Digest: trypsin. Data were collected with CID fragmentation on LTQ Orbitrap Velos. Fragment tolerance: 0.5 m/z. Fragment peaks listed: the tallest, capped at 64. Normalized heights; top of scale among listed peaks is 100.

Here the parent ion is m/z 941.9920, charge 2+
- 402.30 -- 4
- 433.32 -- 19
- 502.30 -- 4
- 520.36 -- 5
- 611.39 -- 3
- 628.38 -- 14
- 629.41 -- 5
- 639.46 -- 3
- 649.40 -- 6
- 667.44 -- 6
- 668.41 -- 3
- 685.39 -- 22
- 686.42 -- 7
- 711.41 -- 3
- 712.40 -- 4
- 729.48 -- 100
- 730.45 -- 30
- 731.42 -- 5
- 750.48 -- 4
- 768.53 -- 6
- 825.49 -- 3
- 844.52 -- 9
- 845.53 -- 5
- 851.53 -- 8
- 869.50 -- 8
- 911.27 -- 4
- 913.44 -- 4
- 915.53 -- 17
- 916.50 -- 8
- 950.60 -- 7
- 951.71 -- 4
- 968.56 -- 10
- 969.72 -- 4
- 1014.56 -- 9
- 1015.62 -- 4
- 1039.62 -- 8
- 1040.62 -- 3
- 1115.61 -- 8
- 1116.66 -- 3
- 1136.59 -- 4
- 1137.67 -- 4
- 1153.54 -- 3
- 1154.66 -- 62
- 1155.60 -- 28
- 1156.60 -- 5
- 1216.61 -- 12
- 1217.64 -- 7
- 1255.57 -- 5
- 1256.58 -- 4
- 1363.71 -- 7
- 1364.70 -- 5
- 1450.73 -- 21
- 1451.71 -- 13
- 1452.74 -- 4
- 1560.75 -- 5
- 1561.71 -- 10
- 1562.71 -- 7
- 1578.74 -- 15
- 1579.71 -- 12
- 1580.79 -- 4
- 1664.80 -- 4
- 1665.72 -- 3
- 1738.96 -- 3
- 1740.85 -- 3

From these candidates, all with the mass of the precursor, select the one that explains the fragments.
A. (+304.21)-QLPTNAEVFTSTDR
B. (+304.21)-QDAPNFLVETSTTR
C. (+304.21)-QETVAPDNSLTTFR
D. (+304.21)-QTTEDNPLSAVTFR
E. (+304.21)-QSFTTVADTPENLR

Option: E; peptide: (+304.21)-QSFTTVADTPENLR.

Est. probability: 99%
Explained peaks: {"y3+ +NLR": 402.30, "y5+ +PE": 628.38, "y6+ +T": 729.48, "y7+ +D": 844.52, "y8+ +A": 915.53, "y9+ +V": 1014.56, "y10+ +T": 1115.61, "y11+ +T": 1216.61, "y12+ +F": 1363.71, "y13+ +S": 1450.73, "b1+ +(+304.21)-Q": 433.32, "b2+ +S": 520.36, "b3+ +F": 667.44, "b4+ +T": 768.53, "b5+ +T": 869.50, "b6+ +V": 968.56, "b7+ +A": 1039.62, "b8+ +D": 1154.66, "b9+ +T": 1255.57, "y5-NH3+": 611.39, "y6-H2O+": 711.41, "y6-NH3+": 712.40, "b2-H2O+": 502.30, "b3-H2O+": 649.40, "b4-H2O+": 750.48, "b5-H2O+": 851.53, "b6-H2O+": 950.60, "b8-H2O+": 1136.59, "b12-NH3+": 1578.74, "a3+": 639.46, "y5+ isotope": 629.41, "b3+ isotope": 668.41, "y6+ isotope": 730.45, "y7+ isotope": 845.53, "y8+ isotope": 916.50, "b6-H2O+ isotope": 951.71, "b6+ isotope": 969.72, "y9+ isotope": 1015.62, "b7+ isotope": 1040.62, "y10+ isotope": 1116.66, "b8+ isotope": 1155.60, "y11+ isotope": 1217.64, "b9+ isotope": 1256.58, "y12+ isotope": 1364.70, "y13+ isotope": 1451.71, "b12-NH3+ isotope": 1579.71}